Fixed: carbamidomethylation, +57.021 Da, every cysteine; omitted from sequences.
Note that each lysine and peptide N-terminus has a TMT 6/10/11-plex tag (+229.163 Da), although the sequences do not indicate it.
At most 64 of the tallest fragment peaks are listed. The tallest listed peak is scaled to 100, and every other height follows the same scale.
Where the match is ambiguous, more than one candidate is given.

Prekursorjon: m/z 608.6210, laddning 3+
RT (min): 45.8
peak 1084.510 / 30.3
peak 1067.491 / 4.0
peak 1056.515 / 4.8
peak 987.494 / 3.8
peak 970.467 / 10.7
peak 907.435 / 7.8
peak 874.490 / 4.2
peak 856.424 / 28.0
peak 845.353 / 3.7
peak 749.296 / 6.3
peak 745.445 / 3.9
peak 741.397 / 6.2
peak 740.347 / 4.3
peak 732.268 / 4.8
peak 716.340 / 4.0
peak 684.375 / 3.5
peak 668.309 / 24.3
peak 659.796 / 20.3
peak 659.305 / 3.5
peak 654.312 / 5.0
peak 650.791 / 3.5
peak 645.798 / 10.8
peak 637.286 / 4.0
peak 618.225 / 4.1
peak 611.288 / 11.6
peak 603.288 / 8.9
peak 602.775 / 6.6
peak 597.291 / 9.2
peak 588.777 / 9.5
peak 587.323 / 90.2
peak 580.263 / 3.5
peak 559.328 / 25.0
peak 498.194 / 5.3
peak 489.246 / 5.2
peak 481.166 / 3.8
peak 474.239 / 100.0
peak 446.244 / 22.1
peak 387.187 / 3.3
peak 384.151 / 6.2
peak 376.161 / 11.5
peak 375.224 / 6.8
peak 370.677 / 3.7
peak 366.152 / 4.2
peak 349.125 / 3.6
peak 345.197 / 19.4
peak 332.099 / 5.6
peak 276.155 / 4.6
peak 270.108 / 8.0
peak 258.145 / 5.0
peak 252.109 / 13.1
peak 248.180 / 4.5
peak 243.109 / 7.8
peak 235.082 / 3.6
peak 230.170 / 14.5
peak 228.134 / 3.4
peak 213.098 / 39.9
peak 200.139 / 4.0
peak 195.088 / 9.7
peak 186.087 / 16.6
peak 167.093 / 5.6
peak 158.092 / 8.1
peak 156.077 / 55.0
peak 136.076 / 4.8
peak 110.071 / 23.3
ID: DEIPGDNNHNLYGH
Posterior probability: 99%
PTMs: only the fixed ones
Mass error: -1.4 ppm
Matched intensity: 80%
Bond coverage: 13 of 13
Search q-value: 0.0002
Organism: Mus musculus
Measured neutral mass: 1822.841 Da
Annotated peaks:
110.071	immonium H
136.076	immonium Y
156.077	y1
195.088	y2-18
200.139	int(NL-28)
213.098	y2
228.134	int(NL)
230.170	tag ion
252.109	int(NH)
270.108	int(PGD)
345.197	b1
366.152	int(NNH)
370.677	y6(2+)
376.161	y3
384.151	int(PGDN)
446.244	a2
474.239	b2
489.246	y4
498.194	int(PGDNN)
559.328	a3
587.323	b3
602.775	b9-17(2+)
603.288	y5
611.288	b9(2+)
659.305	b10-18(2+)
659.796	b10-17(2+)
668.309	b10(2+)
684.375	b4
716.340	b11-17(2+)
740.347	y6
741.397	b5
856.424	b6
970.467	b7
1056.515	a8
1067.491	b8-17
1084.510	b8

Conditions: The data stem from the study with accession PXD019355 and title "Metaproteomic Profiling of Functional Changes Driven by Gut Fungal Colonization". Organism: Mus musculus. Recorded for this sample: material: jejunal tissue. Protein cleavage by trypsin. Fragment spectra were generated by HCD and measured on Orbitrap Fusion Lumos.